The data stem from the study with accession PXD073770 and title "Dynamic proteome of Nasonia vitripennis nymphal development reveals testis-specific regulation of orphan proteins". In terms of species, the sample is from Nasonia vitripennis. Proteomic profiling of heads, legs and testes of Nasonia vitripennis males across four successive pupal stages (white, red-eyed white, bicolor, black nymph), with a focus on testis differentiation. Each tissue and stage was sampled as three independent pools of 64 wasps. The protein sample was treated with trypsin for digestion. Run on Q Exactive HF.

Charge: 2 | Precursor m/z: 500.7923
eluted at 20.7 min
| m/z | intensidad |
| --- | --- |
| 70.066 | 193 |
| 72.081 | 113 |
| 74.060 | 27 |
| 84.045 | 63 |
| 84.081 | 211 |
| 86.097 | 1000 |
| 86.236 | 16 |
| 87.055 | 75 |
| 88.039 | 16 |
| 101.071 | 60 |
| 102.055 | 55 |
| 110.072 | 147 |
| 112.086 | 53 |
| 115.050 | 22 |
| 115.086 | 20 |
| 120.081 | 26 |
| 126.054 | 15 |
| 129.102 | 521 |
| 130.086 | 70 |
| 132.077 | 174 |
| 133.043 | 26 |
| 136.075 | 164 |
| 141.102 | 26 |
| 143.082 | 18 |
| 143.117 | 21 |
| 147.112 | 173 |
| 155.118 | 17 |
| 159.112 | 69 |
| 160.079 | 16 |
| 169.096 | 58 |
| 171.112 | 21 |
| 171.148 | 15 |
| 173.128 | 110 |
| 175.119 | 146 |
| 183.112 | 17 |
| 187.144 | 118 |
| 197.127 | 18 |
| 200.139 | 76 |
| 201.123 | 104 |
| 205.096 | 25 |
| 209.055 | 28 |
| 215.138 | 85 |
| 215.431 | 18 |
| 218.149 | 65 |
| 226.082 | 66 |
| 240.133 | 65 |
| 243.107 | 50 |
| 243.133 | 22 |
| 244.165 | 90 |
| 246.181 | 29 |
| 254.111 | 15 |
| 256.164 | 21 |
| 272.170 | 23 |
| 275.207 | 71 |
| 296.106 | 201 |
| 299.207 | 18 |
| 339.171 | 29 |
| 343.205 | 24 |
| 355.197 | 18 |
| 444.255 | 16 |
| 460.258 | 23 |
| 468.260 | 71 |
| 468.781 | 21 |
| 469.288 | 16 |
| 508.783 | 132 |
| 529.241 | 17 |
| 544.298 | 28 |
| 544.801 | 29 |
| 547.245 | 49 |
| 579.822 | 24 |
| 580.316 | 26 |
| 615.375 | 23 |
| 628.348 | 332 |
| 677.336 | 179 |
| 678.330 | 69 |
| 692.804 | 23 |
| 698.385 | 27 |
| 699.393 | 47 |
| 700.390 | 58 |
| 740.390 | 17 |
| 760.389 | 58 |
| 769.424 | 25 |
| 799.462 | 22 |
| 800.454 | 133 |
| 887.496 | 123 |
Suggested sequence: ISGQQQIVK [high, 98%]
Modified residues: none
Molecular formula: C43H77N13O14
Precursor mass error: -1.2 ppm
Backbone bonds with an ion: 6 of 8
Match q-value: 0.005
Species: Nasonia vitripennis
Precursor neutral mass: 999.570 Da
Stretches of unproven order: G3-Q4, Q6-I7
Matched peaks: 147.112 is y_1+ +K, 246.181 is y_2+ +V, 244.165 is y_4++ +QI, 615.375 is y_5+ +Q, 800.454 is y_7+ +GQ, 887.496 is y_8+ +S, 444.255 is y_8++, 201.123 is b_2+ +IS, 129.102 is y_1-H2O+, 130.086 is y_1-NH3+, 183.112 is b_2-H2O+, 240.133 is b_3-H2O+, 173.128 is a_2+, 72.081 is V immonium, 84.045 is Q-NH3 immonium, 84.081 is K-NH3 immonium, 86.097 is L/I immonium, 101.071 is Q immonium